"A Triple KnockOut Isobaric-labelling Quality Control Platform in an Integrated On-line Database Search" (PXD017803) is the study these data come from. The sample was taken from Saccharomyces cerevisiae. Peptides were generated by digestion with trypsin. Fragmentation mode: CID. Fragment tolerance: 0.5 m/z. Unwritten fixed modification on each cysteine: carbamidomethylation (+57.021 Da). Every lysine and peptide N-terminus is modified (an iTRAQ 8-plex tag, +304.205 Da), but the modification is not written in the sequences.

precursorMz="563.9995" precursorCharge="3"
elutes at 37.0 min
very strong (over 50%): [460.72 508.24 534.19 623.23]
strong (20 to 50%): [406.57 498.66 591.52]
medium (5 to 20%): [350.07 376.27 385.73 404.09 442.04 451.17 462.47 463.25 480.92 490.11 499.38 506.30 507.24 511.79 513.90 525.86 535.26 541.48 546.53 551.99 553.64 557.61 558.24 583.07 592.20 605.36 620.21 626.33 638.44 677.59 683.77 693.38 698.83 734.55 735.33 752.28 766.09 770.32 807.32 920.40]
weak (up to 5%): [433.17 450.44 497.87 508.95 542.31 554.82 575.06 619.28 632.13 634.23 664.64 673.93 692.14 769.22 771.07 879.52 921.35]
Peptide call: LQFNLFDGK (99%)
Mods: only the fixed ones
Error: +3.3 ppm
Bonds covered: 6 of 8
Protein: Maintenance of telomere capping protein 1 (MTC1, P47018)
Protein's organism: Saccharomyces cerevisiae
Order not shown by the fragments: L1-F3
Labelled peaks:
y(4)²⁺: 385.73
b(4)²⁺: 404.09
y(1): 451.17
b(5)²⁺: 460.72
y(2): 508.24
b(6)²⁺: 534.19
b(7)²⁺: 592.20
b(8)²⁺: 620.21
y(3): 623.23
b(3): 693.38
y(4): 770.32
b(4): 807.32
b(5): 920.40
b(5)+i: 921.35